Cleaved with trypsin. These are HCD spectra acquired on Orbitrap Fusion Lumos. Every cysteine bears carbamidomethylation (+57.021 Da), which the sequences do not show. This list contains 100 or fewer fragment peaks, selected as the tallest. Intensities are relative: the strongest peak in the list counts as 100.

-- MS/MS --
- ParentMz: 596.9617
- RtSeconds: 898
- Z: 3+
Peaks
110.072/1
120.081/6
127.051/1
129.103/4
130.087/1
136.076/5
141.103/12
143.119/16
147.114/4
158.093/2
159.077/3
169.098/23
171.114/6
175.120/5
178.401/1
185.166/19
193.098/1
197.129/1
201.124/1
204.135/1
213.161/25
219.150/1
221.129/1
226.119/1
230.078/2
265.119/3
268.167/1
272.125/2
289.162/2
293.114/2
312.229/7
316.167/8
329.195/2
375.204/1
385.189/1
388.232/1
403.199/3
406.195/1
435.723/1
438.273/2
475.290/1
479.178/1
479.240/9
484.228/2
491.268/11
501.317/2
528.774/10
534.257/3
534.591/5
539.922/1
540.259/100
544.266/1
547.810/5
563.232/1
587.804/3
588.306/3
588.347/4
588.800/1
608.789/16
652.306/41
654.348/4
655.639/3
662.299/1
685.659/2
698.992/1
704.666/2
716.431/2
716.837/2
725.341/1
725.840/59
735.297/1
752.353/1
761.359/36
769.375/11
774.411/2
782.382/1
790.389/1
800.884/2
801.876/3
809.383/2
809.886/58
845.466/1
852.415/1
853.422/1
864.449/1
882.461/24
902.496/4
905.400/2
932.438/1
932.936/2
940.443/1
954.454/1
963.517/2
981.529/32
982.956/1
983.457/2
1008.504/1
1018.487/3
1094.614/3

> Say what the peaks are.
175.120: y1, 329.195: y3, 435.723: y8²⁺, 479.240: y9²⁺, 528.774: y10²⁺, 608.789: y11²⁺, 652.306: y12²⁺, 725.840: y13²⁺, 761.359: y14²⁺, 809.886: y15²⁺, 540.259: y15³⁺, 171.114: b2, 268.167: b3, 158.093: y1-NH3, 782.382: y7-NH3, 940.443: y9-NH3, 716.837: y13-H2O²⁺, 752.353: y14-H2O²⁺, 800.884: y15-H2O²⁺, 143.119: a2, 141.103: internal-PA-CO, 159.077: internal-SA, 169.098: internal-PA, 197.129: internal-VP, 316.167: internal-PAF, 403.199: internal-PAFS, 563.232: internal-PAFSC, 662.299: internal-PAFSCV, 120.081: immonium F

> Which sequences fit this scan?
AVPAFSCVSACGPRPGR, near certain, 99%
Likely interfering peptide: VLVLDTDYKK, charge 2, m/z 597.34; its peaks: 147.114: y1, 213.161: b2, 312.229: b3, 438.273: y3, 654.348: y5, 769.375: y6, 882.461: y7, 981.529: y8, 1094.614: y9